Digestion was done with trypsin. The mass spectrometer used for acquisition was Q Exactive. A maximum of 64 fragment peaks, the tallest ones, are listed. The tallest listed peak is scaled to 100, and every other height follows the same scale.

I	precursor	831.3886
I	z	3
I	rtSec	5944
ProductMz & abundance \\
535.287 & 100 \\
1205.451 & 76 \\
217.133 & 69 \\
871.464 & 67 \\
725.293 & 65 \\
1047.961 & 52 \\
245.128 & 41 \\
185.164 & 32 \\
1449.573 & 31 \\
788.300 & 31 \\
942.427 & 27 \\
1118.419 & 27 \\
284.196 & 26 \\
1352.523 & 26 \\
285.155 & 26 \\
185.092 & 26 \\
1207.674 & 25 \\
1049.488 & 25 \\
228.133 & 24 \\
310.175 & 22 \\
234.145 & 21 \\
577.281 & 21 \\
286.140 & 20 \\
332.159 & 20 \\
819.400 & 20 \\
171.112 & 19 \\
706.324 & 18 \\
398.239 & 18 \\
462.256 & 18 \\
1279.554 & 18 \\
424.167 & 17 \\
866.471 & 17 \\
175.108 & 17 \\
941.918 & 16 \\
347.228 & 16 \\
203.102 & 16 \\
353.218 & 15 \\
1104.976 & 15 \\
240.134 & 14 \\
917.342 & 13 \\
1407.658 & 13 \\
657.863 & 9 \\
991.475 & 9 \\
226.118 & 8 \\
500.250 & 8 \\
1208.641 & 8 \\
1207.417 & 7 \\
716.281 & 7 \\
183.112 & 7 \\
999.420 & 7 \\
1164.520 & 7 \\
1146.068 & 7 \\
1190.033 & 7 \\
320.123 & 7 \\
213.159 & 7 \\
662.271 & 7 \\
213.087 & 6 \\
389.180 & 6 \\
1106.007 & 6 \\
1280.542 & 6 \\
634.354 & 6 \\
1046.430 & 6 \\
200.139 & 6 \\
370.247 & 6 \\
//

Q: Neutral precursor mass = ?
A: In daltons, 2491.144, from (m/z − 1.00728) × 3.

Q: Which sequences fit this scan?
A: LGLNPDSGTTEKDDTELEDDLSK, probability 99%

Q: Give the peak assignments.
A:
ion	m/z
b(2)	171.112
y(2)	234.145
b(3)	284.196
internal GLN	285.155
y(3)	347.228
a(4)	370.247
b(4)	398.239
y(4)	462.256
y(5)	577.281
y(6)	706.324
y(7)	819.400
y(17)^2+	941.918
y(17)^2+ iso1	942.427
y(19)^2+	1047.961
y(9)	1049.488
y(20)^2+	1104.976
y(10)	1164.520
y(22)^2+	1190.033
y(11)	1279.554
y(12)	1407.658

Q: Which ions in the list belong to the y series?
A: y2, y3, y4, y5, y6, y7, y9, y10, y11, y12, y17, y19, y20 and y22.

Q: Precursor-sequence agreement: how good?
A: Taking 831.3889 as the calculated m/z, the error equals -0.4 ppm.

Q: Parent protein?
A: RNA polymerase II subunit B1 CTD phosphatase RTR1 (RTR1, P40084), residues 181 to 203.